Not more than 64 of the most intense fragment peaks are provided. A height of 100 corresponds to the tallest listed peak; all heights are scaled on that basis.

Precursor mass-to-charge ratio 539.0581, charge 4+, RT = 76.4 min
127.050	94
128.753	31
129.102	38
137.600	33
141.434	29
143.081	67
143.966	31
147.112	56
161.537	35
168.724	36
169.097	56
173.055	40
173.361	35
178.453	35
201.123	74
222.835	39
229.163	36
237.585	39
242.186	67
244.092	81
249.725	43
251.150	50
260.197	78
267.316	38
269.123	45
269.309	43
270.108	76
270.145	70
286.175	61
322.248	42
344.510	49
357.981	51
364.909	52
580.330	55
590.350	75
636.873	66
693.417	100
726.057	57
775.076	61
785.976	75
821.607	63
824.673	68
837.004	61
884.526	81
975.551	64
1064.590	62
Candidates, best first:
  GDAAAPTAILLVNHGLHLELK (confidence 90%)
Elemental formula: C97H161N27O28 | Calculated mass: 2152.2004 Da | Share of listed intensity explained: 31% | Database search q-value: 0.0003 | Source protein: Malate synthase G (glcB, A0A2K8U9G9) | Protein positions: 223-243 | Taxon: Candidatus Thiodictyon | Order not shown by the fragments: G1-D2, P6-I9, V12-E19
Annotated peaks: y12^2 = 693.417, b3 = 244.092, y16^2 = 884.526, y2 = 260.197, int APT = 270.145, y2-H2O = 242.186, y11^2 = 636.873, int TAI = 286.175, y1 = 147.112, y10^2 = 580.330, b2 = 173.055, y1-H2O = 129.102

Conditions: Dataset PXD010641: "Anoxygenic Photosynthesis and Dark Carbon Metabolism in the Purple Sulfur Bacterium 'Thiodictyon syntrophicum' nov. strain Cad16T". Source organism: Candidatus Thiodictyon syntrophicum str. Cad16. Experimental condition: strain: Cad16T; genome: GCA_002813775.1; material: cells from in situ dialysis bag culture; medium: autotrophic Pfennig's medium II; setting: Lake Cadagno chemocline, in situ. Proteolytic enzyme: trypsin. Mass spectrometer Q Exactive, fragmentation HCD.